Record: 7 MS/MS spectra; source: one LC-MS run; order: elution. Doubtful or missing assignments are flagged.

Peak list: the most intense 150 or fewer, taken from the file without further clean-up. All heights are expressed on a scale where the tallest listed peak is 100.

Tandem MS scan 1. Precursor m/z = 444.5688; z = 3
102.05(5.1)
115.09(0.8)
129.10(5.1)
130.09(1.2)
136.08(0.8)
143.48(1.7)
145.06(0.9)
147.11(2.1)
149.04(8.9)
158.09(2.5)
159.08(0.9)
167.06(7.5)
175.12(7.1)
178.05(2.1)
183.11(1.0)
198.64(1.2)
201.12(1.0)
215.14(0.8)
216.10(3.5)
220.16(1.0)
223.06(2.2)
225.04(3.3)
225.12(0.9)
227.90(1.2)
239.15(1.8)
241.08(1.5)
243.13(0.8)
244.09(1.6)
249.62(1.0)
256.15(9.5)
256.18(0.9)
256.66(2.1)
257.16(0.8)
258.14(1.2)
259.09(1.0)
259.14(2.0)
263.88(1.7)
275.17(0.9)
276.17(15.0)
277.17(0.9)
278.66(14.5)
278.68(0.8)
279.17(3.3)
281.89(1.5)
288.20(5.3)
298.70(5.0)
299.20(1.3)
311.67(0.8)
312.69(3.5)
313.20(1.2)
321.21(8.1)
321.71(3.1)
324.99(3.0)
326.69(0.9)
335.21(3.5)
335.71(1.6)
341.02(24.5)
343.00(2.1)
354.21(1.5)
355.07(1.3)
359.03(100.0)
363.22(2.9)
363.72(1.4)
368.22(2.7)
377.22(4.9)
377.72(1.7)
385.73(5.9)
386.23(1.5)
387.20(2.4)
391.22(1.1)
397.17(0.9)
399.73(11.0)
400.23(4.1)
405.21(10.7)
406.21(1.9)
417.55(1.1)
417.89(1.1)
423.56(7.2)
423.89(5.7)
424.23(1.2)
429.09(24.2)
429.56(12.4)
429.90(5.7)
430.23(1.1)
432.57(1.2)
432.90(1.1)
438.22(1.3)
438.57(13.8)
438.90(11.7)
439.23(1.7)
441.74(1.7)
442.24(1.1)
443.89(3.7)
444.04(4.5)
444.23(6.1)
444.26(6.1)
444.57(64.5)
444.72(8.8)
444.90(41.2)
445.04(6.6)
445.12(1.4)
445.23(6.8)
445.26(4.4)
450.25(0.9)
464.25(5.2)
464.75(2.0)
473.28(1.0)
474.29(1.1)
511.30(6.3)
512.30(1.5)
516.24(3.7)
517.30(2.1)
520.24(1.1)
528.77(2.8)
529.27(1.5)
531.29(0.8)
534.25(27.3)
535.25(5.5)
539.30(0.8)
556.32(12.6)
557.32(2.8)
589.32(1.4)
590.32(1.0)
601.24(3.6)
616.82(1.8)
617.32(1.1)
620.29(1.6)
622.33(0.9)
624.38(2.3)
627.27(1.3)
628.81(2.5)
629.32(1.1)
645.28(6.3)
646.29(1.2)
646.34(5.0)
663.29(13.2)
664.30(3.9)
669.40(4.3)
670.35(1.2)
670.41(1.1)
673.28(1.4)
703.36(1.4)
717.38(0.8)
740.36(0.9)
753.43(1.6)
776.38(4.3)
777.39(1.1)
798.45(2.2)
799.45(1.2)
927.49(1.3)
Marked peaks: y1 +R at 175.12; y2 +T at 276.17; y3 +E at 405.21; y4 +E at 534.25; y5 +E at 663.29; y6 +L at 776.38; y9(2+) +RK(+57.02)D at 616.82; b2 +VR at 256.18; b4 +K(+57.02)D at 556.32; b4(2+) at 278.66; b5 +L at 669.40; b5(2+) at 335.21; b6 +E at 798.45; b6(2+) at 399.73; b7 +E at 927.49; b7(2+) at 464.25; b8(2+) +E at 528.77; y1-17 at 158.09; y2-17 at 259.14; y3-18 at 387.20; y4-18 at 516.24; y5-18 at 645.28; b2-17 at 239.15; b5-17(2+) at 326.69; b6-17(2+) at 391.22; precursor-18(3+) at 438.57; precursor(3+) at 444.57; E immonium at 102.05; y2+i at 277.17; b4(2+)+i at 279.17; b5(2+)+i at 335.71; b6(2+)+i at 400.23; y3+i at 406.21; precursor-18(3+)+i at 438.90; precursor-18(3+)+2i at 439.23; precursor(3+)+i at 444.90; b7(2+)+i at 464.75; b8(2+)+i at 529.27; y4+i at 535.25; b4+i at 557.32; y9(2+)+i at 617.32; y5-18+i at 646.29; y5+i at 664.30; b5+i at 670.41; y6+i at 777.39; b6+i at 799.45
Interpretation: VRK(+57.02)DLEEETR [tentative, 45%]; VRKD(+57.02)LEEETR [speculative, 20%]; (+57.02)-VRKDLEEETR [speculative, 15%]
Positional isomers that this scan does not fully resolve.
Measured neutral mass: 1330.685 Da

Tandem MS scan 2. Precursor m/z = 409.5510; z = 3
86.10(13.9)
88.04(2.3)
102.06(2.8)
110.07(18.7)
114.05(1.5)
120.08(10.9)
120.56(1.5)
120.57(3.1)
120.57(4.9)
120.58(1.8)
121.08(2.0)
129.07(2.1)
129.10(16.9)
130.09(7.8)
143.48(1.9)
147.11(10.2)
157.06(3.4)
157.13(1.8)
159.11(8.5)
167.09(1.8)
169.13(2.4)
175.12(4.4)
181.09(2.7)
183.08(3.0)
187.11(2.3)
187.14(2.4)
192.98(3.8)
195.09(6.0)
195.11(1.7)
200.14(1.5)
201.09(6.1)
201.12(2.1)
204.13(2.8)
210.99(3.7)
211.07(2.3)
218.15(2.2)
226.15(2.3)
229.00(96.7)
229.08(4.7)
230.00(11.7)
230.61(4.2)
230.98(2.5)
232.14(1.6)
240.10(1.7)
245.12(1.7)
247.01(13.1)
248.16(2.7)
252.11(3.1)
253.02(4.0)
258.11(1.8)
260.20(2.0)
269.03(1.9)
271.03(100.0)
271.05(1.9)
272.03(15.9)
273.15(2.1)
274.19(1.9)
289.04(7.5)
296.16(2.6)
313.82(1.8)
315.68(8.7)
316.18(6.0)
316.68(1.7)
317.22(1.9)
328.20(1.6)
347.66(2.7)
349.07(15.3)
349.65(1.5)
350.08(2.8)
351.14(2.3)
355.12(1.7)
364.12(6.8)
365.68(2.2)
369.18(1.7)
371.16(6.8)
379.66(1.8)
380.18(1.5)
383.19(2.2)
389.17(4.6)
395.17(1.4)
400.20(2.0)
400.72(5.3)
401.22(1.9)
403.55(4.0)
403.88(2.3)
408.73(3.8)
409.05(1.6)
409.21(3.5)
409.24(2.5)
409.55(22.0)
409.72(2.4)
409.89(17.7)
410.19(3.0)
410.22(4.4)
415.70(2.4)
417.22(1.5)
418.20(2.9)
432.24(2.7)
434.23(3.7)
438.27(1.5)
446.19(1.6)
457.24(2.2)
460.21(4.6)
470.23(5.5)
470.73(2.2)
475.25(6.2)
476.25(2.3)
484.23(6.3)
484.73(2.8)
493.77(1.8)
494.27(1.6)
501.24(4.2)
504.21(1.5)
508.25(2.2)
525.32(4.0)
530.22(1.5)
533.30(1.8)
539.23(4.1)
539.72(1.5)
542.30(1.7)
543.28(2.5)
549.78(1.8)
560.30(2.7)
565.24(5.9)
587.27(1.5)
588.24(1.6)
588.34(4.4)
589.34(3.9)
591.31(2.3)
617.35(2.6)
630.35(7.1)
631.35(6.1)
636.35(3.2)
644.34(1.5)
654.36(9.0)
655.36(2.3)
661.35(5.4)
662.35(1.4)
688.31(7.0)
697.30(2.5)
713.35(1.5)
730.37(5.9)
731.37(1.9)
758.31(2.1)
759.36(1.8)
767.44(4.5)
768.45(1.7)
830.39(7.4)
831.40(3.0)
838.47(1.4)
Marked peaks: y1 +K at 147.11; y2 +L at 260.20; y5 +E(+57.02)AH at 654.36; y6 +L at 767.44; y7 +A at 838.47; b2 +HN at 252.11; b3 +H at 389.17; b3(2+) at 195.09; b4 +A at 460.21; b4(2+) at 230.61; b6 +LE(+57.02) at 759.36; b6(2+) at 380.18; b7 +A at 830.39; b7(2+) at 415.70; b8(2+) +H at 484.23; y1-18 at 129.10; y1-17 at 130.09; y5-18 at 636.35; b3-18 at 371.16; precursor-18(3+) at 403.55; precursor(3+) at 409.55; L/I immonium at 86.10; H immonium at 110.07; precursor-18(3+)+i at 403.88; precursor(3+)+i at 409.89; precursor(3+)+2i at 410.22; b8(2+)+i at 484.73; y5+i at 655.36; y6+i at 768.45; b7+i at 831.40
Interpretation: HNHALE(+57.02)AHLK [tentative, 60%]; HNHALEAH(+57.02)LK [speculative, 15%]
Positional isomers that this scan does not fully resolve.
Measured neutral mass: 1225.631 Da

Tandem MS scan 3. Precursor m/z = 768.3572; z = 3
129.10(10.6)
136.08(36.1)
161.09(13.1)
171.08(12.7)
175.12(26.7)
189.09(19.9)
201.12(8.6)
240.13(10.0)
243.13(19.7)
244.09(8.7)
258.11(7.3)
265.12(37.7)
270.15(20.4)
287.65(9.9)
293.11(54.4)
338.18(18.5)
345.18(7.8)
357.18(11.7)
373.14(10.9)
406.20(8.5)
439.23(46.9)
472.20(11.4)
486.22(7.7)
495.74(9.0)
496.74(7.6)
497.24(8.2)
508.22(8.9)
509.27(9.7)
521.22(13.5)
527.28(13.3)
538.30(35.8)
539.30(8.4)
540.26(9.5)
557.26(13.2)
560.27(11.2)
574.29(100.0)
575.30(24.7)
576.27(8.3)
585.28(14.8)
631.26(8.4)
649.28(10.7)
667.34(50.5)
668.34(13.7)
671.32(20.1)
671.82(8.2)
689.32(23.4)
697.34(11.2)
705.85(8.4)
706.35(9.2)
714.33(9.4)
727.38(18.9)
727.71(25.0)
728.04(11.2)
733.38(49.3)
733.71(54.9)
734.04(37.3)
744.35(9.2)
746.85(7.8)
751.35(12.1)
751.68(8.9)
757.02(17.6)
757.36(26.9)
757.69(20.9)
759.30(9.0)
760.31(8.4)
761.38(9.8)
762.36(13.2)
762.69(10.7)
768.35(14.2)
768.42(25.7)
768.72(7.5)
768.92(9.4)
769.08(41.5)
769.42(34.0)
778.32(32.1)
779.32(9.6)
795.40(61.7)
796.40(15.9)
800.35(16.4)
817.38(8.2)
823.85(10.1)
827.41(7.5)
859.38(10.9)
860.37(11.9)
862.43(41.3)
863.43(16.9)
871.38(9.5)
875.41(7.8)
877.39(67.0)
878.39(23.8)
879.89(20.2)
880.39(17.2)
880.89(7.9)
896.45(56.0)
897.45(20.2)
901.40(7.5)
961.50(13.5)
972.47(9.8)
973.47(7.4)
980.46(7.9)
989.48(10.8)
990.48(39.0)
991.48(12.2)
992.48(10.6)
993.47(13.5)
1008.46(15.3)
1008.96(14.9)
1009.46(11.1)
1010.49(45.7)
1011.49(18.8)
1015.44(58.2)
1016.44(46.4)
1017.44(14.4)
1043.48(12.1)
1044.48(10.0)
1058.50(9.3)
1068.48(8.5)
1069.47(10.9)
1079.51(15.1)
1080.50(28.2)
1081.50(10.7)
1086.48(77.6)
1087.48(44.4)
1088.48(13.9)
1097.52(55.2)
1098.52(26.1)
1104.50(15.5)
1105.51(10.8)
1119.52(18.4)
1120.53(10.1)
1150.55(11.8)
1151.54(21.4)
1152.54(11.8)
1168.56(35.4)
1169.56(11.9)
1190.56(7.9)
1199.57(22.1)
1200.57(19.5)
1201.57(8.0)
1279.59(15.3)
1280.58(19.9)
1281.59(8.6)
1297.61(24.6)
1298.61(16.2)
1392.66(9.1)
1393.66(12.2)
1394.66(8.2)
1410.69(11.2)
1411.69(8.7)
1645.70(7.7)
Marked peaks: y1 +R at 175.12; y5 at 574.29; y5(2+) at 287.65; y6 +D at 689.32; y7 +Q at 817.38; y9 +DT(-18.01) at 1015.44; y9(2+) at 508.22; y10 +A at 1086.48; y11 +L at 1199.57; y15 at 1645.70; y16(2+) +L at 879.89; y19(2+) +GSI at 1008.46; b2 +ST at 189.09; b4 +VG at 345.18; b11 at 1104.50; y5-17 at 557.26; y7-17 at 800.35; y10-18 at 1068.48; y16-17(2+) at 871.38; b2-18 at 171.08; b3-18 at 270.15; b6-18 at 527.28; a2 at 161.09; precursor-17(3+) at 762.69; y5+i at 575.30; y16(2+)+i at 880.39; y16(2+)+2i at 880.89; y19(2+)+i at 1008.96; y19(2+)+2i at 1009.46; y9+i at 1016.44; y9+2i at 1017.44; y10+i at 1087.48; y10+2i at 1088.48; b11+i at 1105.51; y11+i at 1200.57; y11+2i at 1201.57
Interpretation: STVGSILDDSELADT(-18.01)QDPSTNR [tentative, 55%]; STVGSILDDSELAD(-18.01)TQDPSTNR [speculative, 30%]
Positional isomers that this scan does not fully resolve.
Measured neutral mass: 2302.050 Da

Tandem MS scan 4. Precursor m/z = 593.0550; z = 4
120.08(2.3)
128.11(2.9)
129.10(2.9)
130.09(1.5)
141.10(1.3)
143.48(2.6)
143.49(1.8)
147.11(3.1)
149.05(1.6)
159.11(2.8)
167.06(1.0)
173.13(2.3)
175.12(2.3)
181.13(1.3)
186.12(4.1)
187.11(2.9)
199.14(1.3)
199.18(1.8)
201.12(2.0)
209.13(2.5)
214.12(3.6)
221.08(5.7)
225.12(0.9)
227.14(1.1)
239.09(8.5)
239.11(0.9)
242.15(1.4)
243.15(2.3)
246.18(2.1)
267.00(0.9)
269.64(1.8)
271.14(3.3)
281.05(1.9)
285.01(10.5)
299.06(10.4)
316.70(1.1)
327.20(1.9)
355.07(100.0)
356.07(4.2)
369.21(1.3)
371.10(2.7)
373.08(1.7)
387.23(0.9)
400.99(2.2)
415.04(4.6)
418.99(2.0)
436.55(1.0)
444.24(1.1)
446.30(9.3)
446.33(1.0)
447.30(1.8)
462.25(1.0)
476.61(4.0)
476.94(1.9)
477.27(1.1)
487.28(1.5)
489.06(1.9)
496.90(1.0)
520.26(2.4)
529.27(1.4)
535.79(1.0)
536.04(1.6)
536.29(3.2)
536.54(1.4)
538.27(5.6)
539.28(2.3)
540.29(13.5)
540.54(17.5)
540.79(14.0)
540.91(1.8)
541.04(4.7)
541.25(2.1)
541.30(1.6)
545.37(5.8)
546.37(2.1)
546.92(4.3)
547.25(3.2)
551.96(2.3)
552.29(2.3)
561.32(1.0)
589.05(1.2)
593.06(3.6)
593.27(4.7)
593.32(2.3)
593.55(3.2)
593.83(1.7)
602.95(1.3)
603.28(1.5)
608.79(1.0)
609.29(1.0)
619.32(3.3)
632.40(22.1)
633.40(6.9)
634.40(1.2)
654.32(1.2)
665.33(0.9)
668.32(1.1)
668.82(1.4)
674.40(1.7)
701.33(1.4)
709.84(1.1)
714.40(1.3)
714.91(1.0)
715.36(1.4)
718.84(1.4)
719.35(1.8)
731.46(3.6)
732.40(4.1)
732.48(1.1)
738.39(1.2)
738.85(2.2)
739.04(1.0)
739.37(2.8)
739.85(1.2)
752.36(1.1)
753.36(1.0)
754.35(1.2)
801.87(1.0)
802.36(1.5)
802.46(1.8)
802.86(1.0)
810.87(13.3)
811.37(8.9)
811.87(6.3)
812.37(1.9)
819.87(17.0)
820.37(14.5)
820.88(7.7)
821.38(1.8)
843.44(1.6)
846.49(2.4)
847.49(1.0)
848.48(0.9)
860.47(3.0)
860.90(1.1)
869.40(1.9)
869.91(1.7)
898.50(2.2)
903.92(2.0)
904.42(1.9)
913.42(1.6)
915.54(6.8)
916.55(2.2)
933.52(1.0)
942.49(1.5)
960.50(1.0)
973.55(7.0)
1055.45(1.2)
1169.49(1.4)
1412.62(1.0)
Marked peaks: y1 +K at 147.11; y2 +V at 246.18; y4 +SL at 446.30; y5 +V at 545.37; y6 +S at 632.40; y6(2+) at 316.70; y7 +V at 731.46; y8 +D at 846.49; y9 +S at 933.52; b2 +(+42.01)-IA at 227.14; b11(2+) at 668.32; b12(2+) +T at 718.84; b14(2+) +SD at 819.87; b14(3+) at 546.92; y1-18 at 129.10; y1-17 at 130.09; b2-18 at 209.13; b7-18 at 752.36; b12-18(2+) at 709.84; b14-18(2+) at 810.87; b15-17(2+) at 860.90; b16-18(2+) at 903.92; a1 at 128.11; a2 at 199.14; precursor(4+) at 593.06; internal SVSL at 387.23; internal RFFT at 552.29; F immonium at 120.08; y4+i at 447.30; y5+i at 546.37; b14(3+)+i at 547.25; y6+i at 633.40; y6+2i at 634.40; b11(2+)+i at 668.82; b12(2+)+i at 719.35; b7-18+i at 753.36; b14-18(2+)+i at 811.37; b14-18(2+)+2i at 811.87; b14-18(2+)+3i at 812.37; b14(2+)+i at 820.37; b14(2+)+2i at 820.88; b14(2+)+3i at 821.38; y8+i at 847.49; b16-18(2+)+i at 904.42
Interpretation: (+42.01)-IADKNADDRFFTSDVSVSLVK [good, 85%]
Monoisotopic mass: 2368.1911 Da
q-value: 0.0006
Measured neutral mass: 2368.191 Da

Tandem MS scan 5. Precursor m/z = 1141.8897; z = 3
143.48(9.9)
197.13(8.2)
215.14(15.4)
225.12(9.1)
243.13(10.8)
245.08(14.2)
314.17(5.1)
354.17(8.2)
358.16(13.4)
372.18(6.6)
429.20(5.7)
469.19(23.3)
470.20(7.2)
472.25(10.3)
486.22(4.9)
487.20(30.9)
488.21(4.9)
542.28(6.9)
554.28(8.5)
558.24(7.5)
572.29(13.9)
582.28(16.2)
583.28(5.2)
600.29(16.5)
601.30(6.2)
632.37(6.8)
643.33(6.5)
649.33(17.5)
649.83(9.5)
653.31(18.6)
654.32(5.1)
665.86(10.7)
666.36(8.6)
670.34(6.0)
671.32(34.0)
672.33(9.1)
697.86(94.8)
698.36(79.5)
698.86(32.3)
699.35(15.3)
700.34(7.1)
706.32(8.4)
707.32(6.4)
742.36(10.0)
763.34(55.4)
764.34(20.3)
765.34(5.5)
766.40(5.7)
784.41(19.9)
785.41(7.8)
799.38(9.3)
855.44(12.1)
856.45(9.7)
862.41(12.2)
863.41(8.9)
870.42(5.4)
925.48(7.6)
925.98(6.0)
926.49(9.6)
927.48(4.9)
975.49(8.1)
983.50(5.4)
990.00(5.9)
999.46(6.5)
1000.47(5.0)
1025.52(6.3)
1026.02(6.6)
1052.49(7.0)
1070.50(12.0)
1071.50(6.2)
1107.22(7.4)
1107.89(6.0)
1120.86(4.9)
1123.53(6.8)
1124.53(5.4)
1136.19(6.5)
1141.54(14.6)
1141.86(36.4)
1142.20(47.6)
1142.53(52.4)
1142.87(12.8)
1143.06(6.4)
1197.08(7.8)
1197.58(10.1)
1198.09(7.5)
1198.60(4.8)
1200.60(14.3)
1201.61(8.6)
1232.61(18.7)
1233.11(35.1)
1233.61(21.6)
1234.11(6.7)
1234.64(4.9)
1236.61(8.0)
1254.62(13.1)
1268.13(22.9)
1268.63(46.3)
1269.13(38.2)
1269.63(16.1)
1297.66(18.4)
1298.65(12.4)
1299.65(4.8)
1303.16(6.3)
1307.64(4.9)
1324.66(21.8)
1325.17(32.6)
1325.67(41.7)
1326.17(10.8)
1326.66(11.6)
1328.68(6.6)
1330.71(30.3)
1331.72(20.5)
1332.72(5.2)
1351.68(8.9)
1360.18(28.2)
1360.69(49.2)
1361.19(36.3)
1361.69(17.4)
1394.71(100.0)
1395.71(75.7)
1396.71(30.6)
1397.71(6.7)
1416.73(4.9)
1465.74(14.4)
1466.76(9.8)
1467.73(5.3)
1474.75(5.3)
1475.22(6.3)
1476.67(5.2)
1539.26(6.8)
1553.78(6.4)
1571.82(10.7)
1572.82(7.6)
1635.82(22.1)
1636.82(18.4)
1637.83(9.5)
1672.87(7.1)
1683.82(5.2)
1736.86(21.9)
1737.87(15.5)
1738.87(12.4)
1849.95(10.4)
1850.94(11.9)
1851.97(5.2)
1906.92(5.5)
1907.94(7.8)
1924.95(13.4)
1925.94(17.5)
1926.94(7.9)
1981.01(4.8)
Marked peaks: none
Interpretation: unknown
Measured neutral mass: 3422.647 Da

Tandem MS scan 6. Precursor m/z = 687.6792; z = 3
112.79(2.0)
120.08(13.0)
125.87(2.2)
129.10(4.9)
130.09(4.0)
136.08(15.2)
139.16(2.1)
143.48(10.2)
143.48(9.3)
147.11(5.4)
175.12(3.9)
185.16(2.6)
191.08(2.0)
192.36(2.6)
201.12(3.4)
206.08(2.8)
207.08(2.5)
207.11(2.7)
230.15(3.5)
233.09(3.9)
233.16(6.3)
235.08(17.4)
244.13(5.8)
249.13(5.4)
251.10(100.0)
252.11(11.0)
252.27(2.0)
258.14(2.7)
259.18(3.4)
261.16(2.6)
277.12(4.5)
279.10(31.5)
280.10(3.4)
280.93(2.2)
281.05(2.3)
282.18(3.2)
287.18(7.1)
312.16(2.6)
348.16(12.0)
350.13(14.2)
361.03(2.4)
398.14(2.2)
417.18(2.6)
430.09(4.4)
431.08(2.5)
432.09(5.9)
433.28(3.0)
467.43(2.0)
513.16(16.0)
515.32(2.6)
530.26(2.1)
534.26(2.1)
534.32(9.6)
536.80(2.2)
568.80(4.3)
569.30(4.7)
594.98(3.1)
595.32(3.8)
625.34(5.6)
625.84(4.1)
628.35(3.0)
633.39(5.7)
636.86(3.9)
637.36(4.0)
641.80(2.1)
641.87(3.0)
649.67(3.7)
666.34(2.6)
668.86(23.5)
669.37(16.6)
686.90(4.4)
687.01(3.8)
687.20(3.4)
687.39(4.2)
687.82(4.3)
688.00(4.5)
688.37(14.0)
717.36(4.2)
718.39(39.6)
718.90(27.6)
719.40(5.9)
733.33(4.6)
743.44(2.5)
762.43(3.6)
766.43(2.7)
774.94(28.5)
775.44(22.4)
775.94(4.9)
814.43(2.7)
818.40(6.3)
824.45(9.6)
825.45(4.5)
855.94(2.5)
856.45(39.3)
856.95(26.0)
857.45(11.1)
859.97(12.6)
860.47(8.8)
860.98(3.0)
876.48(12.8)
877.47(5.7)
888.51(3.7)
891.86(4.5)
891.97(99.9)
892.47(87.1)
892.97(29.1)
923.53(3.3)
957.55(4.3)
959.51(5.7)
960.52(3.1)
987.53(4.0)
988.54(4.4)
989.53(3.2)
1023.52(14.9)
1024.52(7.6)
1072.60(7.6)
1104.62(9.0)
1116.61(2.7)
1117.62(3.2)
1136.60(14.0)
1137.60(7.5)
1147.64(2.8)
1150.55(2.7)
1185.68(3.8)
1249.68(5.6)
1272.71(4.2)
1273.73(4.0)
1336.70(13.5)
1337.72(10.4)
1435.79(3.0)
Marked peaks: y1 +K at 147.11; y4 +SAK at 433.28; y5 +T at 534.32; y6 +V at 633.39; y7 +E at 762.43; y8 +N at 876.48; y9 +M(+15.99) at 1023.52; y10 +L at 1136.60; y10(2+) at 568.80; y11 +L at 1249.68; y11(2+) at 625.34; y12 +S at 1336.70; y12(2+) at 668.86; y13 +V at 1435.79; y13(2+) at 718.39; y14(2+) +I at 774.94; y15(2+) +M(+31.99) at 856.45; y16(2+) +A at 891.97; y16(3+) at 594.98; b2 +DY at 279.10; b3 +A at 350.13; b4 +M(+31.99) at 513.16; y1-18 at 129.10; y1-17 at 130.09; y9-64 at 959.51; y10-64 at 1072.60; y10-64(2+) at 536.80; y11-64 at 1185.68; y12-64 at 1272.71; y12-64(2+) at 636.86; y14-17(2+) at 766.43; y15-64(2+) at 824.45; y16-64(2+) at 859.97; a2 at 251.10; precursor-64(3+) at 666.34; internal SL at 201.12; internal AM(+31.99)-28 at 207.08; internal AM(+31.99) at 235.08; internal M(+31.99)I-28 at 249.13; internal M(+31.99)I at 277.12; internal AM(+31.99)I at 348.16; internal YAM(+31.99) at 398.14; Y immonium at 136.08; a2+i at 252.11; b2+i at 280.10; y10(2+)+i at 569.30; y16(3+)+i at 595.32; y11(2+)+i at 625.84; y12-64(2+)+i at 637.36; y12(2+)+i at 669.37; y13(2+)+i at 718.90; y13(2+)+2i at 719.40; y14(2+)+i at 775.44; y14(2+)+2i at 775.94; y15(2+)+i at 856.95; y15(2+)+2i at 857.45; y16-64(2+)+i at 860.47; y16-64(2+)+2i at 860.98; y16(2+)+i at 892.47; y16(2+)+2i at 892.97; y9-64+i at 960.52; y9+i at 1024.52; y10+i at 1137.60; y12-64+i at 1273.73; y12+i at 1337.72
Interpretation: DYAM(+31.99)IVSLLM(+15.99)NEVTSAKK [good, 90%]
Monoisotopic mass: 2060.0170 Da
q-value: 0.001
Measured neutral mass: 2060.016 Da

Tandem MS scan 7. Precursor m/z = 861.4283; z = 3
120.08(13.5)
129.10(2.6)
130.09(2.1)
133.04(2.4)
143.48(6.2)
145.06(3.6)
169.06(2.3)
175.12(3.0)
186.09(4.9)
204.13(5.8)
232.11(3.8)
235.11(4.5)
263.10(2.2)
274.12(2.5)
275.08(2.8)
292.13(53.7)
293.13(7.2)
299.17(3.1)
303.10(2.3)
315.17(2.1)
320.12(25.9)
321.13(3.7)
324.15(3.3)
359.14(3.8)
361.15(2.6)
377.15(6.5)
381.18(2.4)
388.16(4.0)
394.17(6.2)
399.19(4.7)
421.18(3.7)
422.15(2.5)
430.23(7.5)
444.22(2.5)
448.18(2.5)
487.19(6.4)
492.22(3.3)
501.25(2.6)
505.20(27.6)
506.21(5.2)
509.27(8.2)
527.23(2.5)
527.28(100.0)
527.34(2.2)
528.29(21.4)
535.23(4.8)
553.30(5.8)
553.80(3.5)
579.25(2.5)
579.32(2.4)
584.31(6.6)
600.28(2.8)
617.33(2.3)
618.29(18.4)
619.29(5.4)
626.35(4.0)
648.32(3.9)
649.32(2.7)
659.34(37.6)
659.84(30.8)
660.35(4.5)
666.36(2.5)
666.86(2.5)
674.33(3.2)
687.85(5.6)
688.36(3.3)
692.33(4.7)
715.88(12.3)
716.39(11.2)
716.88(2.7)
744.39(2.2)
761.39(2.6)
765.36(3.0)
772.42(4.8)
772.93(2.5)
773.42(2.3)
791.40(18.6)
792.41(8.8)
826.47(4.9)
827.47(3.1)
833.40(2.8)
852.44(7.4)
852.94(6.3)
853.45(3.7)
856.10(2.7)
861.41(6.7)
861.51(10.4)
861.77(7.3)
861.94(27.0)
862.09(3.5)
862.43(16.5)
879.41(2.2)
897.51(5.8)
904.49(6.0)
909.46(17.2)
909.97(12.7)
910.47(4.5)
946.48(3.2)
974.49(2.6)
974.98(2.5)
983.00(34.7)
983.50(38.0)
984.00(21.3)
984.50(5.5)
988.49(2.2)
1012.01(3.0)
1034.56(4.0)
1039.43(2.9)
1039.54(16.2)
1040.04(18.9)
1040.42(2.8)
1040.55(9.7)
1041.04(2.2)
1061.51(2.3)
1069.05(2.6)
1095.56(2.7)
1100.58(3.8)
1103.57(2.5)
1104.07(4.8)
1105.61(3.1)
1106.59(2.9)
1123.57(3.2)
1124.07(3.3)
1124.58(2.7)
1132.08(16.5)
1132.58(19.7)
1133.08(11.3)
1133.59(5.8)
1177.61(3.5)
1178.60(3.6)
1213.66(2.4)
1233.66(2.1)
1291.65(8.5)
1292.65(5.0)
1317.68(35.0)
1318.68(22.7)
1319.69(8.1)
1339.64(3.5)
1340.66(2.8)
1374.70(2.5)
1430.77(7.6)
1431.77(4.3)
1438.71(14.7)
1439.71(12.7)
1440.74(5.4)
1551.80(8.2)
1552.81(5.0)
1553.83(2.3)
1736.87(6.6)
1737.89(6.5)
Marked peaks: y2 +GK at 204.13; y4 +PE at 430.23; y5 +P at 527.28; y6 +V at 626.35; y8 +SL at 826.47; y9 +A at 897.51; y10 +H at 1034.56; y11 +A at 1105.61; y11(2+) at 553.30; y13 +PD at 1317.68; y13(2+) at 659.34; y14 +L at 1430.77; y14(2+) at 715.88; y15(2+) +L at 772.42; y16(2+) +C(+57.02) at 852.44; y17(2+) +N at 909.46; y18(2+) +F at 983.00; y19(2+) +I at 1039.54; y20(2+) +Q at 1103.57; y21(2+) +G at 1132.08; b2 +D(+57.02)F at 320.12; b3 +G at 377.15; b4 +Q at 505.20; b5 +I at 618.29; b6 +F at 765.36; b8 +NC(+57.02) at 1039.43; y1-18 at 129.10; y1-17 at 130.09; y3-18 at 315.17; y5-18 at 509.27; y18-17(2+) at 974.49; y21-17(2+) at 1123.57; b3-18 at 359.14; b4-18 at 487.19; b5-18 at 600.28; a1 at 145.06; a2 at 292.13; precursor(2+) at 1291.65; internal GQ at 186.09; internal C(+57.02)L at 274.12; internal NC(+57.02) at 275.08; internal GQI at 299.17; internal PPE at 324.15; internal PPEG at 381.18; internal NC(+57.02)L at 388.16; internal PDAH at 421.18; internal FNC(+57.02) at 422.15; internal PDAHA at 492.22; internal NC(+57.02)LL at 501.25; internal IFNC(+57.02) at 535.23; internal PDAHAS at 579.25; F immonium at 120.08; C(cam) immonium at 133.04; a2+i at 293.13; b2+i at 321.13; b4+i at 506.21; y5+i at 528.29; y11(2+)+i at 553.80; b5+i at 619.29; y13(2+)+i at 659.84; y13(2+)+2i at 660.35; y14(2+)+i at 716.39; y14(2+)+2i at 716.88; y15(2+)+i at 772.93; y8+i at 827.47; y16(2+)+i at 852.94; y16(2+)+2i at 853.45; y17(2+)+i at 909.97; y17(2+)+2i at 910.47; y18-17(2+)+i at 974.98; y18(2+)+i at 983.50; y18(2+)+2i at 984.00; y18(2+)+3i at 984.50; y19(2+)+i at 1040.04; y19(2+)+2i at 1040.55; y19(2+)+3i at 1041.04; y20(2+)+i at 1104.07; y21-17(2+)+i at 1124.07; y21-17(2+)+2i at 1124.58; y21(2+)+i at 1132.58; y21(2+)+2i at 1133.08; y21(2+)+3i at 1133.59; y13+i at 1318.68; y13+2i at 1319.69; y14+i at 1431.77
Interpretation: D(+57.02)FGQIFNC(+57.02)LLPDAHASLVPPEGK [tentative, 40%]; (+57.02)-DFGQIFNC(+57.02)LLPDAHASLVPPEGK [speculative, 30%]
Positional isomers that this scan does not fully resolve.
Measured neutral mass: 2581.263 Da

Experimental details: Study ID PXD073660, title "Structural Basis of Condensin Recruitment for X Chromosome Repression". Taxon: Caenorhabditis elegans. Sample details: treatment: BS3 cross-linking; dose: 0.5 mM BS3; extract: in-gel trypsin digest of cross-linked bands. The digestion used trypsin. Acquisition was done on Orbitrap Ascend.